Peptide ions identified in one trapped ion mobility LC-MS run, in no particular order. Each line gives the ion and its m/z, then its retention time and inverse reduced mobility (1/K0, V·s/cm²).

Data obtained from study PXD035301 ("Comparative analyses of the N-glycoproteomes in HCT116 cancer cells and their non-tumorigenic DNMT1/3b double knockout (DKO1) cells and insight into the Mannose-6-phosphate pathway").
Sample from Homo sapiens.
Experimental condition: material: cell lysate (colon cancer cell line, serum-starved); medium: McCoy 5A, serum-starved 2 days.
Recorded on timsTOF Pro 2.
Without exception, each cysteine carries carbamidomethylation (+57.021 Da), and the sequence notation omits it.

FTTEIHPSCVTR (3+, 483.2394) RT 17.6 min; 1/K0 = 0.844
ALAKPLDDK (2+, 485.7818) RT 8.8 min; 1/K0 = 0.882
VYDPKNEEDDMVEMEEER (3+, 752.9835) RT 26.2 min; 1/K0 = 0.904
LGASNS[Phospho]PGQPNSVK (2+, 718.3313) RT 12.7 min; 1/K0 = 0.969
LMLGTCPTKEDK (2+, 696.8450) RT 14.9 min; 1/K0 = 1.028
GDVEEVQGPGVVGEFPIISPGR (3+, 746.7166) RT 43.4 min; 1/K0 = 0.902
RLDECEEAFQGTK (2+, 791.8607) RT 15.3 min; 1/K0 = 1.030
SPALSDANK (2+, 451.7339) RT 6.9 min; 1/K0 = 0.785
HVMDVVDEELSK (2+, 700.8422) RT 26.4 min; 1/K0 = 0.982
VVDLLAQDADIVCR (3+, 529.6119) RT 37.8 min; 1/K0 = 0.815
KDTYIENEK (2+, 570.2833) RT 2.6 min; 1/K0 = 0.902
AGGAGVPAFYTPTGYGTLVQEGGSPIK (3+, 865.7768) RT 41.9 min; 1/K0 = 1.088
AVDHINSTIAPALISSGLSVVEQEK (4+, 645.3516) RT 48.8 min; 1/K0 = 0.966
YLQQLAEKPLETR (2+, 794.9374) RT 23.3 min; 1/K0 = 1.122
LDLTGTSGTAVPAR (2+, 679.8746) RT 23.8 min; 1/K0 = 0.969
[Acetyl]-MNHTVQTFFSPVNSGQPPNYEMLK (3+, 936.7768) RT 46.8 min; 1/K0 = 1.037
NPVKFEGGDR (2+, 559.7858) RT 8.7 min; 1/K0 = 0.893
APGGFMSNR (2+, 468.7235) RT 13.0 min; 1/K0 = 0.818
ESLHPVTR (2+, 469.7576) RT 6.6 min; 1/K0 = 0.844
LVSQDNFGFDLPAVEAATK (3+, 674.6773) RT 43.9 min; 1/K0 = 0.939
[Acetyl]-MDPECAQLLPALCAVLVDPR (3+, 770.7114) RT 52.8 min; 1/K0 = 1.048
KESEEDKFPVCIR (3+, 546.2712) RT 19.2 min; 1/K0 = 0.858
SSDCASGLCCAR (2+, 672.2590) RT 10.4 min; 1/K0 = 0.948
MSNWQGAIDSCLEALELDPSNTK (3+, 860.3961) RT 49.1 min; 1/K0 = 1.060
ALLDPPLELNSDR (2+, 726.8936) RT 36.9 min; 1/K0 = 1.005